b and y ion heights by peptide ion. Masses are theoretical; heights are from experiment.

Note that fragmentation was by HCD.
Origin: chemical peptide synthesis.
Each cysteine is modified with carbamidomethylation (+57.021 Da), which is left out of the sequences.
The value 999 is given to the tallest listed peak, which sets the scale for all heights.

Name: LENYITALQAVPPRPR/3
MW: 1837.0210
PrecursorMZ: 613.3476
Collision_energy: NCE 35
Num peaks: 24
175.119 80 y1
243.134 480 b2
272.172 110 y2
311.693 170 y5++
357.177 280 b3
361.227 30 y6++
396.746 20 y7++
460.775 90 y8++
517.317 140 y9++
520.240 60 b4
525.326 30 y4
552.835 210 y10++
603.359 999 y11++
622.378 519 y5
659.901 759 y12++
721.447 60 y6
741.433 320 y13++
792.484 100 y7
798.454 779 y14++
862.976 220 y15++
920.542 70 y8
1033.626 30 y9
1104.664 20 y10
1205.711 30 y11

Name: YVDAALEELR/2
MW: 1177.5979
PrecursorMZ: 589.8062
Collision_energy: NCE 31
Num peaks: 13
175.119 100 y1
263.139 210 b2
288.203 110 y2
378.166 160 b3
417.246 40 y3
449.203 30 b4
520.240 20 b5
546.288 110 y4
659.372 210 y5
730.409 230 y6
801.446 190 y7
916.473 999 y8
1015.542 80 y9

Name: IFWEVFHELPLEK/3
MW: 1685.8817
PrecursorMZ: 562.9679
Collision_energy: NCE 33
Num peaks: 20
147.113 250 y1
261.160 240 b2
276.155 180 y2
389.239 50 y3
433.243 220 y7++
486.292 589 y4
506.777 150 y8++
544.764 20 b8++
556.311 230 y9++
599.376 180 y5
620.832 300 y10++
713.872 999 y11++
728.419 210 y6
787.406 500 y12++
865.478 340 y7
1012.546 340 y8
1088.520 110 b8
1111.615 210 y9
1240.657 170 y10
1298.657 40 b10

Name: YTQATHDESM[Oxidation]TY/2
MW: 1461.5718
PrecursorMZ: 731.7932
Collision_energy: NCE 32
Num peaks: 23
182.081 749 y1
265.118 779 b2
283.129 999 y2
393.177 140 b3
430.164 50 y3
449.666 60 y7++
464.214 110 b4
500.190 140 y8++
517.215 100 b9++
565.262 40 b5
590.732 60 b10++
641.256 110 b11++
702.321 130 b6
817.348 340 b7
898.325 190 y7
946.390 420 b8
999.372 200 y8
1033.422 519 b9
1070.410 140 y9
1180.458 320 b10
1198.468 40 y10
1281.505 60 b11
1299.516 50 y11

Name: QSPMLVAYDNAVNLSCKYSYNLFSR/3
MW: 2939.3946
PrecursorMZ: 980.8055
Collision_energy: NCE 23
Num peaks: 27
175.119 13 y1
216.098 143 b2
409.219 13 y3
444.191 39 b4
557.275 78 b5
636.346 13 y5
656.344 91 b6
712.835 26 y11++
727.381 39 b7
769.377 13 y12++
799.410 26 y6
826.398 52 y13++
875.933 39 y14++
886.442 52 y7
911.451 13 y15++
968.473 91 y16++
1025.986 130 y17++
1049.505 39 y8
1107.518 376 y18++
1143.036 999 y19++
1177.600 13 y9
1192.571 545 y20++
1249.113 182 y21++
1314.633 52 y22++
1363.159 337 y23++
1424.663 26 y11
1651.790 26 y13

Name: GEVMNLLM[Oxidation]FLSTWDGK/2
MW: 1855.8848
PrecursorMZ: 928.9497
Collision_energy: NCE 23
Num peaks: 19
187.071 50 b2
204.134 250 y2
286.140 380 b3
319.161 380 y3
417.180 70 b4
505.241 250 y4
606.288 370 y5
644.307 240 b6
693.320 999 y6
786.383 210 y13++
806.404 280 y7
904.427 100 b8
953.473 549 y8
1051.495 120 b9
1100.508 509 y9
1164.579 290 b10
1213.592 599 y10
1326.676 130 y11
1440.719 110 y12

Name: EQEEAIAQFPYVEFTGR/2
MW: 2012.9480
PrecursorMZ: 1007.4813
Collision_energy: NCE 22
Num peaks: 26
232.140 70 y2
258.108 70 b2
333.188 90 y3
387.151 70 b3
480.257 170 y4
516.194 80 b4
587.231 330 b5
609.299 250 y5
700.315 480 b6
708.367 60 y6
771.352 250 b7
871.431 50 y7
878.931 40 y15++
899.411 260 b8
968.484 999 y8
1046.479 350 b9
1115.552 689 y9
1243.611 440 y10
1306.595 10 b11
1314.648 879 y11
1405.663 40 b12
1427.732 200 y12
1498.769 100 y13
1534.706 20 b13
1627.812 40 y14
1756.854 20 y15

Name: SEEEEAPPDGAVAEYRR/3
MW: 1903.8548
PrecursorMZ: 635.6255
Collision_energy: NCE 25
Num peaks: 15
175.119 10 y1
217.082 210 b2
346.124 120 b3
461.249 110 y8++
475.167 80 b4
518.762 330 y9++
567.289 90 y10++
604.210 60 b5
615.815 999 y11++
651.333 559 y12++
675.247 100 b6
715.855 360 y13++
780.376 290 y14++
844.897 230 y15++
921.490 20 y8

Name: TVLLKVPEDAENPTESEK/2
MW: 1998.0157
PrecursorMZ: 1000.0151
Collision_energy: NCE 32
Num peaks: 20
147.113 40 y1
201.123 440 b2
276.155 40 y2
314.207 829 b3
363.187 80 y3
427.292 210 b4
492.230 20 y4
555.386 50 b5
593.278 30 y5
654.455 440 b6
673.291 80 y12++
690.330 410 y6
804.373 160 y7
933.416 30 y8
1004.453 120 y9
1119.480 80 y10
1248.523 50 y11
1345.575 999 y12
1444.644 220 y13
1572.739 120 y14